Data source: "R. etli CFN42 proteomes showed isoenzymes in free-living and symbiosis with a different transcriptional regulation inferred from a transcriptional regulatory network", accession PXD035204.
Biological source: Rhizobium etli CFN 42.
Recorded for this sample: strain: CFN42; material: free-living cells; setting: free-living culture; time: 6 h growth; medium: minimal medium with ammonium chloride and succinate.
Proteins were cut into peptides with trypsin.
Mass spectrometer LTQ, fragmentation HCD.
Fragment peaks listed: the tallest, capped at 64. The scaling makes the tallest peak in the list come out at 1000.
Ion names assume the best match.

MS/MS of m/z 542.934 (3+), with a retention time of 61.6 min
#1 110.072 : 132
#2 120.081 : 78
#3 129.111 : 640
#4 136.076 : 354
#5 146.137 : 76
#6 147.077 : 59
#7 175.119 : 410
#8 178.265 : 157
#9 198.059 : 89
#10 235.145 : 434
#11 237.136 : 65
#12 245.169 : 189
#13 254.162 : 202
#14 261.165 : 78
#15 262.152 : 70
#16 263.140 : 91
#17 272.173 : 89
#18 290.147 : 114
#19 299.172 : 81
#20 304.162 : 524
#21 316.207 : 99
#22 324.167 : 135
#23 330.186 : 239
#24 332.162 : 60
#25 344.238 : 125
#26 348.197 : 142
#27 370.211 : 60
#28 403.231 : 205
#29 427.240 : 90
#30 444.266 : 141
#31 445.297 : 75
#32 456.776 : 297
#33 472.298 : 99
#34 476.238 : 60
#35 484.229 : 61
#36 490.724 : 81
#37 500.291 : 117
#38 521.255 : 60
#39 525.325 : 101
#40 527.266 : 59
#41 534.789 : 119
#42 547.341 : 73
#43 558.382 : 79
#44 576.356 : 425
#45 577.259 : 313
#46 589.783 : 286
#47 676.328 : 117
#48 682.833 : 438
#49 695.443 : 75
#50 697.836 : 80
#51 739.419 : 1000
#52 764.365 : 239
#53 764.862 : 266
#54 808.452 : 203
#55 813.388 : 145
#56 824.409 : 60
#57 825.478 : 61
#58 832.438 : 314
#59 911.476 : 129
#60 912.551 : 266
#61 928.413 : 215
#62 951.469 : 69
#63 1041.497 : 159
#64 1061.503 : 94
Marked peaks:
175.12,y1
304.16,y2
577.26,y5
676.33,y6
813.39,y7
928.41,y8
1041.50,y9
521.26,y9^2+
589.78,y10^2+
682.83,y12^2+
764.37,y13^2+
263.14,b2
951.47,b8
476.24,b8^2+
332.16,b3-18
235.15,a2
324.17,SVH internal
110.07,immonium H
136.08,immonium Y
764.86,y13^2+ 13C
Putative peptide: VYSVHLDHVSADER [0.99]
Modifications: none; Monoisotopic mass: 1625.7798 Da; Backbone bonds with an ion: 10 of 13; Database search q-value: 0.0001; Species: Rhizobium etli; Neutral mass: 1625.780 Da; Order not shown by the fragments: S3-V4, S10-D12